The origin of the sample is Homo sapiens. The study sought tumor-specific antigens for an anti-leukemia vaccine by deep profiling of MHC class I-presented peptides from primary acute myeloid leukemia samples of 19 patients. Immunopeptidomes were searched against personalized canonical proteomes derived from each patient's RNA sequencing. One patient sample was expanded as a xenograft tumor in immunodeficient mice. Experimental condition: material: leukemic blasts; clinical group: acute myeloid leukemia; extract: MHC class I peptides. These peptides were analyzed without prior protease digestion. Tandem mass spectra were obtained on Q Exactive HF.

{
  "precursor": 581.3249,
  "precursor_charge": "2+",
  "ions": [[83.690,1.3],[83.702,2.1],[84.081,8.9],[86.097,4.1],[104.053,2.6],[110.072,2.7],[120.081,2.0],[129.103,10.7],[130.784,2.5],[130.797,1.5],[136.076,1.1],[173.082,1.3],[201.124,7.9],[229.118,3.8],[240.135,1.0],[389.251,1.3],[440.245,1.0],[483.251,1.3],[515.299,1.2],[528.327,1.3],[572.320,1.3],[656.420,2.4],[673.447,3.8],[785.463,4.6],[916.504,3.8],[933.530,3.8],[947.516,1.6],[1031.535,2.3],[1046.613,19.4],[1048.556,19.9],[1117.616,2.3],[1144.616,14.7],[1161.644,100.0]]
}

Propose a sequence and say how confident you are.
DLMEKRRTL (0.99)

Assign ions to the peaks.
389.251 is y3 +RTL, 673.447 is y5 +KR, 933.530 is y7 +ME, 1046.613 is y8 +L, 229.118 is b2 +DL, 528.327 is y4-NH3, 656.420 is y5-NH3, 785.463 is y6-NH3, 916.504 is y7-NH3, 515.299 is y8-NH3++, 201.124 is a2, 572.320 is parent-H2O++, 1161.644 is parent, 84.081 is K-NH3 immonium, 86.097 is L/I immonium, 104.053 is M immonium

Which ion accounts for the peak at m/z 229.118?
m/z 229.118 corresponds to b2, i.e. the first 2 residues (DL), charge 1+.

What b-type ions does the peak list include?
b2.

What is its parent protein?
Probable ATP-dependent RNA helicase DDX23 (DDX23, Q9BUQ8), residues 322 to 330.